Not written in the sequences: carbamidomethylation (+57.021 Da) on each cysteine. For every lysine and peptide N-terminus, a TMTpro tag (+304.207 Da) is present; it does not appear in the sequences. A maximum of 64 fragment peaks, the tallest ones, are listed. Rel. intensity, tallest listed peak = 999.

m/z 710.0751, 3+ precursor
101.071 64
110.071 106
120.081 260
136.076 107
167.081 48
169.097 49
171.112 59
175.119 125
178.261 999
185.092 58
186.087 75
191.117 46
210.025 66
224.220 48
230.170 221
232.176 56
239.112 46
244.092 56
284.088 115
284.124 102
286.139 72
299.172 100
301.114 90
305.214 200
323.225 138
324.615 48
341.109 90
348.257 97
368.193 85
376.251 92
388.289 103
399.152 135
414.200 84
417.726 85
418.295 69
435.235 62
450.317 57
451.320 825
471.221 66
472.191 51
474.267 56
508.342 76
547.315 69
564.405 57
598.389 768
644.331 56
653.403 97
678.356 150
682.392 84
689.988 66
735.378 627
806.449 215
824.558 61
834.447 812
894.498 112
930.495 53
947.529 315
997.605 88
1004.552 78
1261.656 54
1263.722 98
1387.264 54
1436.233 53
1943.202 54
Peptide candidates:
* ANGMGVIGQDGLLFK [secure, 99%]
Mods: only the fixed ones | Molecular formula: C83[13C]14H160N20[15N]4O26S | Calculated mass: 2127.2007 Da | Mass error: +1.3 ppm | Cleavages seen: 10 of 14 | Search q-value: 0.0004 | From protein: Exosome complex component RRP40 (Exosc3, Q7TQK4) | Position in protein: 186-200 | Species: Mus musculus
Ions assigned: 451.320 = y1, 834.447 = b6, 598.389 = y2, 735.378 = b5, 947.529 = b7, 120.081 = immonium F, 806.449 = a6, 305.214 = intact tag, 678.356 = b4, 299.172 = int. IGQ, 348.257 = a1, 376.251 = b1, 301.114 = int. GQD, 414.200 = int. IGQD, 1004.552 = b8, 186.087 = int. GQ, 286.139 = int. DGL, 547.315 = b3, 101.071 = immonium Q, 824.558 = y4, 171.112 = int. IG, 244.092 = int. QD, 930.495 = b7-NH3

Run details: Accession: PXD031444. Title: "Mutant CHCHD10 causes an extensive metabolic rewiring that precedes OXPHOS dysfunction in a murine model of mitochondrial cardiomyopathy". Sample source (organism): Mus musculus. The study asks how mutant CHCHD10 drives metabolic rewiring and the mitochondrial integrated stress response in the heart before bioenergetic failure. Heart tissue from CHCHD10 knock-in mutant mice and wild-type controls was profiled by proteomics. Experimental condition: material: heart. Protein cleavage by trypsin. Spectra were acquired by HCD fragmentation; the instrument was Orbitrap Fusion Lumos.